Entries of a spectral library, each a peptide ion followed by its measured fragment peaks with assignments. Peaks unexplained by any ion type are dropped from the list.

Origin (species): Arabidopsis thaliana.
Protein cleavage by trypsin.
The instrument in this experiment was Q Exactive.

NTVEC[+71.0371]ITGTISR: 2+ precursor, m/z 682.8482
444.209 / 45 "b4"
533.306 / 135 "y5"
634.355 / 392 "y6"
747.440 / 213 "y7"
921.486 / 592 "y8"
1032.520 / 115 "y9-H2O"
1050.530 / 999 "y9"
1149.599 / 430 "y10"
Estimated confidence: very likely

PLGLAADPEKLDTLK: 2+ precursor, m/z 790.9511
355.201 / 46 "internal-PEK"
361.242 / 73 "y3"
476.279 / 55 "y4"
583.314 / 68 "internal-PEKLD"
589.362 / 74 "y5"
638.355 / 226 "b7"
685.879 / 241 "y13++"
717.455 / 80 "y6"
742.426 / 130 "y14++"
781.946 / 56 "precursor-H2O++"
925.542 / 90 "y8-H2O"
943.551 / 999 "y8"
1058.579 / 321 "y9"
1129.618 / 526 "y10"
1200.654 / 754 "y11"
1220.666 / 113 "b12"
1313.739 / 111 "y12"
1321.699 / 78 "b13"
1352.745 / 48 "y13-H2O"
1370.761 / 682 "y13"
1434.798 / 57 "b14"
Estimated confidence: near certain

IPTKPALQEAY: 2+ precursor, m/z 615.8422
460.251 / 506 "y8++"
489.791 / 455 "b9++"
539.284 / 498 "internal-PALQE"
559.298 / 659 "y10++"
608.378 / 480 "b6"
721.474 / 340 "b7"
791.392 / 685 "y7"
849.535 / 634 "b8"
919.494 / 631 "y8"
978.565 / 763 "b9"
1020.541 / 607 "y9"
1117.592 / 999 "y10"
Estimated confidence: near certain